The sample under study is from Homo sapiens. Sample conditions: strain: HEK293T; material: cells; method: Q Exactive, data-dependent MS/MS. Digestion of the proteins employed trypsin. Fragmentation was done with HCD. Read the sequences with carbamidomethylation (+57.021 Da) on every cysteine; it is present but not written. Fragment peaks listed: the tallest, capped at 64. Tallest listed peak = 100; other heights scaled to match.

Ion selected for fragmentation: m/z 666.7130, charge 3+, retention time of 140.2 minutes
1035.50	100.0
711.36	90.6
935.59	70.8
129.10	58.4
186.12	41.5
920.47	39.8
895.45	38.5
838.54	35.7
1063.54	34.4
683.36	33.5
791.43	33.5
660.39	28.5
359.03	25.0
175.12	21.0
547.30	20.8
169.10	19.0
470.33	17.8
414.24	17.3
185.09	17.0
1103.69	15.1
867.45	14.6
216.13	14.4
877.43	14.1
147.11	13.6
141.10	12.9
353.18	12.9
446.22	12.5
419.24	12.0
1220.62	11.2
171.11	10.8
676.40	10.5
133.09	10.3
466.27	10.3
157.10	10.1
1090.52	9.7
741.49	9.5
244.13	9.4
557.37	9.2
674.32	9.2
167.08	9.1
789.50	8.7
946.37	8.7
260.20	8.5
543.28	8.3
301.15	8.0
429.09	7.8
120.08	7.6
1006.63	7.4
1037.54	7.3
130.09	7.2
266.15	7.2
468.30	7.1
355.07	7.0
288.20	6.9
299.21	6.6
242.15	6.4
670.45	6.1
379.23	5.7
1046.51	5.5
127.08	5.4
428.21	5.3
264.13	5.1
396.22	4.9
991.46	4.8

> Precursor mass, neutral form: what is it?
1997.117 Da, i.e. (m/z − 1.00728) × 3.

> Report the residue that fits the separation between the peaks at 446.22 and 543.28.
The residue mass of proline (P) is 97.05, which matches the gap of 97.06.

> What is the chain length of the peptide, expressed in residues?
20 residues.

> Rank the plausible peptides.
{"RMASPPAPSPAPPAISPIIK": "99%"}

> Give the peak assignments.
mz,ion
129.10,y1-H2O
130.09,y1-NH3
147.11,y1
260.20,y2
266.15,internal PPA
353.18,internal ASPP
379.23,internal PPAI
428.21,b4-H2O
446.22,b4
466.27,internal PPAIS
468.30,y9++
470.33,y4
543.28,b5
557.37,y5
670.45,y6
683.36,a7
711.36,b7
741.49,y7
838.54,y8
867.45,a9
877.43,b9-H2O
895.45,b9
935.59,y9
1006.63,y10
1046.51,b11-NH3
1063.54,b11
1103.69,y11
Probably mixed in: IGKDEMLQMIR (2+), giving b2 171.11, y1 175.12, y2 288.20, b3 299.21, b4 414.24, y3 419.24, y4 547.30, y5 660.39, b6 674.32, y6 791.43, y7 920.47, y8 1035.50, y10 1220.62